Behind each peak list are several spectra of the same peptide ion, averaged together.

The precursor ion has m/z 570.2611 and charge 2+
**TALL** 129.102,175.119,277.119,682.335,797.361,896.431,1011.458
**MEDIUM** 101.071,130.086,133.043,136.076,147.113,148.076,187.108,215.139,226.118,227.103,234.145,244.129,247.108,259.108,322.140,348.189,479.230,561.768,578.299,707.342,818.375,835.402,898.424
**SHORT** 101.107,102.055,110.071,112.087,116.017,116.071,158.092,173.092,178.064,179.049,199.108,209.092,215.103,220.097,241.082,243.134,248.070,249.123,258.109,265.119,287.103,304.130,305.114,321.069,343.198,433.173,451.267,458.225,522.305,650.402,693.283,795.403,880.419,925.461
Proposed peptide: QDVDC(cam)AYLR
ID confidence: 99%
Elemental formula: C47H74N14O17S | Explained intensity: 36% | Bond coverage: 7 of 8 | Residues the ladder does not order: Y7-L8
Ions assigned: a1 (101.07), imm R-NH3 (112.09), imm C(cam) (133.04), imm Y (136.08), y1-NH3 (158.09), y1 (175.12), int AYL (348.19), y3 (451.27), y4 (522.31), y5 (682.34), y6 (797.36), y7 (896.43), y8 (1011.46)

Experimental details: The sample was prepared from Homo sapiens. Tandem mass spectra were obtained by HCD.